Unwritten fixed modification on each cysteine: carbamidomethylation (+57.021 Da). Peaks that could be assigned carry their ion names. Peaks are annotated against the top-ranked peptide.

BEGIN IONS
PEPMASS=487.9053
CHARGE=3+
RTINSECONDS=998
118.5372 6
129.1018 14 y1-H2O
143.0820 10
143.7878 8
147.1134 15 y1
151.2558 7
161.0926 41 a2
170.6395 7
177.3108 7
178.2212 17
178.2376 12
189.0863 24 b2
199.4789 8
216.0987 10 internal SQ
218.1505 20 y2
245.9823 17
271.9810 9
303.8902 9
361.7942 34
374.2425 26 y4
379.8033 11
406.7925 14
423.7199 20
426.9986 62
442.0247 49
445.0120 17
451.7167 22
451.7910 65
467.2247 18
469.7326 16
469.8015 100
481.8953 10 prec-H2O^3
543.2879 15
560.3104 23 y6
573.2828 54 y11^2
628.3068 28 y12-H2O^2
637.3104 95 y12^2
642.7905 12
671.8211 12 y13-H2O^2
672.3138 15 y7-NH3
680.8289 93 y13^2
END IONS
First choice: TSQNREGEAN[Deamidated]GVAK
Estimated confidence: good, 95%
Molecular formula: C57H96N20O25; Theoretical neutral mass: 1460.6855 Da; Matched intensity: 46%; Cleavages seen: 7 of 13; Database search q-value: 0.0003; From protein: Signal transducer and activator of transcription 1 (Stat1, P42225); Location: 176-189; Observed mass: 1460.694 Da; Order not fixed by the main ion series: N4-E8, A9-N10, G11-V12

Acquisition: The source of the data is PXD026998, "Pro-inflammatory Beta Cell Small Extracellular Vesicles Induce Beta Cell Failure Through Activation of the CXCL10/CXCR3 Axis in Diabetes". Material from Mus musculus was analysed. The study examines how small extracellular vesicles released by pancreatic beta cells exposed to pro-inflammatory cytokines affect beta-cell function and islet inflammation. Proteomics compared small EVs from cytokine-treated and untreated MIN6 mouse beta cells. Experimental condition: strain: MIN6; material: small extracellular vesicles from beta cells; treatment: pro-inflammatory cytokines. The protease used was trypsin. Tandem mass spectra were obtained on Orbitrap Fusion Lumos by means of HCD fragmentation.